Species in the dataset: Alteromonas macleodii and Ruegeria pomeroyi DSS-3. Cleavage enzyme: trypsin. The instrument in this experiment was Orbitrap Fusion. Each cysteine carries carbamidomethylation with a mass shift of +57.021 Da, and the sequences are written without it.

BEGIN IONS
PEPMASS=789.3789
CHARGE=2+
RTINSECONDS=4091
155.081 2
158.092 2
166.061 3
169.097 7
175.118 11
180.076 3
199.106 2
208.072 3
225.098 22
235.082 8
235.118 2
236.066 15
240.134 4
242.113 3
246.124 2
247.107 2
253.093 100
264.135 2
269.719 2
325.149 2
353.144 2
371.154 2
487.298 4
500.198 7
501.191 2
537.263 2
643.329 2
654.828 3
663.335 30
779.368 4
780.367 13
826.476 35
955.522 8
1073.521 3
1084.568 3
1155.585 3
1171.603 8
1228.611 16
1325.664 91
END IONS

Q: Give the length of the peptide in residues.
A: The peptide has 14 residues.

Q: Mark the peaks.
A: 175.118 y1 | 487.298 y4 | 826.476 y7 | 955.522 y8 | 1084.568 y9 | 1171.603 y10 | 1228.611 y11 | 1325.664 y12 | 663.335 y12^2 | 253.093 b2 | 158.092 y1-17 | 654.828 y12-17^2 | 235.082 b2-18 | 225.098 a2 | 780.367 precursor-18^2 | 155.081 internal-PG | 235.118 internal-HP | 242.113 internal-PGS | 371.154 internal-PGSE | 500.198 internal-PGSEE

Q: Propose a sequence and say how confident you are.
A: DHPGSEEPLEQAIR - 99%

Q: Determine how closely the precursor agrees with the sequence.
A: Theory gives m/z 789.3814; the error is then -3.1 ppm.

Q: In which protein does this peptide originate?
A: GTP 3',8-cyclase (moaA, A0A850LKD1, Ruegeria pomeroyi), residues 290 to 303.

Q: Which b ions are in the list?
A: b2.

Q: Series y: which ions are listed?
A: y1, y4, y7, y8, y9, y10, y11 and y12.